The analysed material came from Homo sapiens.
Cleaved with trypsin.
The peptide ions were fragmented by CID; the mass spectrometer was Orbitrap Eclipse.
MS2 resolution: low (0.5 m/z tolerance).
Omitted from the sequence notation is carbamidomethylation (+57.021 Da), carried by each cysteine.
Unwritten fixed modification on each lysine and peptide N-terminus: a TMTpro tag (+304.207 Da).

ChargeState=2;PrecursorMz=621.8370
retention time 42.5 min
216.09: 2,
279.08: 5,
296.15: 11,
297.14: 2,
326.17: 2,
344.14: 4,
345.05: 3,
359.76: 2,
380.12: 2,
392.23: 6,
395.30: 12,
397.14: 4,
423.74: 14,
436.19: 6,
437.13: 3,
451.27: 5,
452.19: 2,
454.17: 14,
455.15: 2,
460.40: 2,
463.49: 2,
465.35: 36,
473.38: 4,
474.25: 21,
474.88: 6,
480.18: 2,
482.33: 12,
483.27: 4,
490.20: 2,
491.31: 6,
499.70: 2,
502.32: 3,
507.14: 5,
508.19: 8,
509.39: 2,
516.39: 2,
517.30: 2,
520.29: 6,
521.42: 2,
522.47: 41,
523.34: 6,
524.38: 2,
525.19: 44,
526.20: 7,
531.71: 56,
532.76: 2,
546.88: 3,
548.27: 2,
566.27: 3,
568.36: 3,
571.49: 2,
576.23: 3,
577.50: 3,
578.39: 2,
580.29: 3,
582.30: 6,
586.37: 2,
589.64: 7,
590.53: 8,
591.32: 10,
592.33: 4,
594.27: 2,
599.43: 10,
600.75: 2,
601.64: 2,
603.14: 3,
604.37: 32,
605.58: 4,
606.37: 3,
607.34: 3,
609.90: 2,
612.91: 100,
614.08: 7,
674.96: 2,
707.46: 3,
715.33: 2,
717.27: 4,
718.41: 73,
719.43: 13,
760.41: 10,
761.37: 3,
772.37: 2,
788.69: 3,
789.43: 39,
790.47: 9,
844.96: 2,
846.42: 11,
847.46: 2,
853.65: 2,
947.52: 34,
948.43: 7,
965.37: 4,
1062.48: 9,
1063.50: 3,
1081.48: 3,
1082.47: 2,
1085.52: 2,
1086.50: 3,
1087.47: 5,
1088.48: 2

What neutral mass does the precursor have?
Using (m/z − 1.00728) × 2, the mass is 1241.659 Da.

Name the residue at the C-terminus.
Tyrosine (Y).

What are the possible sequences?
SQVVAGTNY (very strong)

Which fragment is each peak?
279.08 [y2-NH3]; 296.15 [y2]; 392.23 [b1]; 397.14 [y3]; 436.19 [y4-H2O]; 454.17 [y4]; 455.15 [y4 13C]; 502.32 [b2-H2O]; 507.14 [y5-H2O]; 508.19 [y5-NH3]; 509.39 [y5-NH3 13C]; 520.29 [b2]; 521.42 [b2 13C]; 525.19 [y5]; 526.20 [y5 13C]; 591.32 [a3]; 612.91 [p-H2O 2+]; 718.41 [b4]; 719.43 [b4 13C]; 789.43 [b5]; 790.47 [b5 13C]; 846.42 [b6]; 847.46 [b6 13C]; 947.52 [b7]; 948.43 [b7 13C]

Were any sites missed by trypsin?
Zero missed sites.

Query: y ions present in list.
y2, y3, y4 and y5.

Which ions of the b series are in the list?
b1, b2, b4, b5, b6 and b7.